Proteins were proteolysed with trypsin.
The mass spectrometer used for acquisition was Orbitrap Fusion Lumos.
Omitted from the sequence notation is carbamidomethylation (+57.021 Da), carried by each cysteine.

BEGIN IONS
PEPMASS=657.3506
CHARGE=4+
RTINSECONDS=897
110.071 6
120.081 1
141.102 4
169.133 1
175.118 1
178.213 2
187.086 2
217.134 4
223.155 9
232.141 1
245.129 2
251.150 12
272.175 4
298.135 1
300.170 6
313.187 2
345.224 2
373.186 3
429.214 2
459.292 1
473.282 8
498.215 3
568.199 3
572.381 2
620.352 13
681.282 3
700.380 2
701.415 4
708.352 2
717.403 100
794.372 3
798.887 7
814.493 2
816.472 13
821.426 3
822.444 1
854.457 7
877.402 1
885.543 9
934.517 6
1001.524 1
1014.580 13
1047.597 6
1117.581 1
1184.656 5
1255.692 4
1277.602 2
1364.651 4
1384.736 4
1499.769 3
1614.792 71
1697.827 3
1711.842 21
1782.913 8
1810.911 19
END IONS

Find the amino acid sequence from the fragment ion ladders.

The neutral mass is 2625.373 Da for the 4+ precursor at m/z 657.3506.

Stepping through the y ions from the C-terminus, beginning from water plus a proton (19.018):
y1 175.118: +156.100 = R
y2 232.141: +57.023 = G
y3 345.224: +113.083 = L/I
y4 473.282: +128.058 = Q
y5 620.352: +147.070 = F
y6 717.403: +97.051 = P
y7 816.472: +99.069 = V
Delta mass, final y ion to intact peptide (MH+): 1809.91 = a gap that this step does not resolve

b series | from N-terminus | start H+ (1.007):
b2 251.150: +250.143 = a gap, perhaps H + L/I
b4 498.215: +247.065 = a gap, perhaps C(+57.02) + S
b6 708.352: +210.137 = a gap, perhaps L/I + P
b7 821.426: +113.074 = L/I
b8 934.517: +113.091 = L/I
b9 1047.597: +113.080 = L/I
b10 1184.656: +137.059 = H
b11 1255.692: +71.036 = A
b12 1384.736: +129.044 = E
b13 1499.769: +115.033 = D
b14 1614.792: +115.023 = D
b15 1711.842: +97.050 = P
b16 1810.911: +99.069 = V

Sequence with mass gaps: {250.143}{247.065}{210.137}LLLHAEDDPVVPFQLGR. Each L may be isoleucine.

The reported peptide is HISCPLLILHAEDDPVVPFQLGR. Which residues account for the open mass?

HI accounts for the 250.143 gap (calc. 250.143).
SC[Carbamidomethyl] accounts for the 247.065 gap (calc. 247.063).
PL accounts for the 210.137 gap (calc. 210.137).
Total: 2625.374 Da calculated, 2625.373 Da from the precursor.

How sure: 99%
Fragment assignments: 175.118 [y1] | 232.141 [y2] | 345.224 [y3] | 473.282 [y4] | 620.352 [y5] | 717.403 [y6] | 816.472 [y7] | 251.150 [b2] | 498.215 [b4] | 298.135 [b5²⁺] | 708.352 [b6] | 821.426 [b7] | 934.517 [b8] | 1047.597 [b9] | 1184.656 [b10] | 1255.692 [b11] | 1384.736 [b12] | 1499.769 [b13] | 1614.792 [b14] | 1711.842 [b15] | 1810.911 [b16] | 700.380 [y6-NH3] | 798.887 [b14-H2O²⁺] | 223.155 [a2] | 1782.913 [a16] | 217.134 [internal PF-CO] | 245.129 [internal PF] | 373.186 [internal PFQ] | 110.071 [imm H] | 120.081 [imm F]